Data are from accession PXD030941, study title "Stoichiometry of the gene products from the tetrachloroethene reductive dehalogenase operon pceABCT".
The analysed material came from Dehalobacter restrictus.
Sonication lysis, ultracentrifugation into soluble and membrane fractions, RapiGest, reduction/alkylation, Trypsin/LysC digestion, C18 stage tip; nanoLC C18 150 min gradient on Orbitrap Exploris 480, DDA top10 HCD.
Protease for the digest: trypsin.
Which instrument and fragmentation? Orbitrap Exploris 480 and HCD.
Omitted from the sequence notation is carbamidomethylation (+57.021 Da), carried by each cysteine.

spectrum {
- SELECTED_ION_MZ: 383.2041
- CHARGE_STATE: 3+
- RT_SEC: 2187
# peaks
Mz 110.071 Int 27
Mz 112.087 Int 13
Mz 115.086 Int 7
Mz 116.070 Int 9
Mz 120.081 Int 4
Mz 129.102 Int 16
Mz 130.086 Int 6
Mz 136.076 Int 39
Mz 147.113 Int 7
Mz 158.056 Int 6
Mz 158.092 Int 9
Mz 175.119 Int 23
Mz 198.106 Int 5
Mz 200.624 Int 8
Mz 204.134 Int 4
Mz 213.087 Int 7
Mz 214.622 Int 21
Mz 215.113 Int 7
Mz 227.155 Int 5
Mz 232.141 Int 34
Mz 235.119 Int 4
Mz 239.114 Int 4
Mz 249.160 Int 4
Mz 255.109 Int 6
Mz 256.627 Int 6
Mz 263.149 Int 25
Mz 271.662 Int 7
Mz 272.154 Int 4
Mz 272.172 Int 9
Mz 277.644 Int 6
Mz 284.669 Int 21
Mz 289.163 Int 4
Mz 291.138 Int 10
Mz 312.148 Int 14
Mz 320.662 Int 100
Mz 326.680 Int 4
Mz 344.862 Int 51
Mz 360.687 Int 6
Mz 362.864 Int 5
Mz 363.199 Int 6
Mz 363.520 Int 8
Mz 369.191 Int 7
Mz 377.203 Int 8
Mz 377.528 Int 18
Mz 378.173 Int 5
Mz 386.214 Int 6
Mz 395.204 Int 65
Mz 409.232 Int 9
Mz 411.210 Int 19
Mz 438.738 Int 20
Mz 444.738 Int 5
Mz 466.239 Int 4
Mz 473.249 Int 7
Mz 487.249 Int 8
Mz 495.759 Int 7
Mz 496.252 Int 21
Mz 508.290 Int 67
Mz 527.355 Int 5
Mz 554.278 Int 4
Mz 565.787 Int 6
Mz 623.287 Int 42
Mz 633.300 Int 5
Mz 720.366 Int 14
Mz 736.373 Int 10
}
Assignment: DRRPDLYGR
How sure: 99%
Mods: none | Monoisotopic mass: 1146.5894 Da | Mass error: +0.9 ppm | Cleavages seen: 8 of 8 | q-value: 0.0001 | Observed mass: 1146.590 Da | Residues the ladder does not order: none
Marked peaks:
- 112.087: imm(R-NH3)
- 136.076: imm(Y)
- 158.092: y1-NH3
- 175.119: y1
- 198.106: y3++
- 213.087: int PD
- 214.622: b3++
- 215.113: y2-NH3
- 232.141: y2
- 255.109: b2-NH3
- 263.149: b4++
- 312.148: b5-NH3++
- 320.662: b5++
- 344.862: y8+++
- 360.687: y6++
- 369.191: int RPD
- 377.203: b6++
- 377.528: parent-NH3+++
- 395.204: y3
- 411.210: b3-NH3
- 438.738: y7++
- 487.249: b8++
- 508.290: y4
- 623.287: b5-NH3
- 720.366: y6
- 736.373: b6-NH3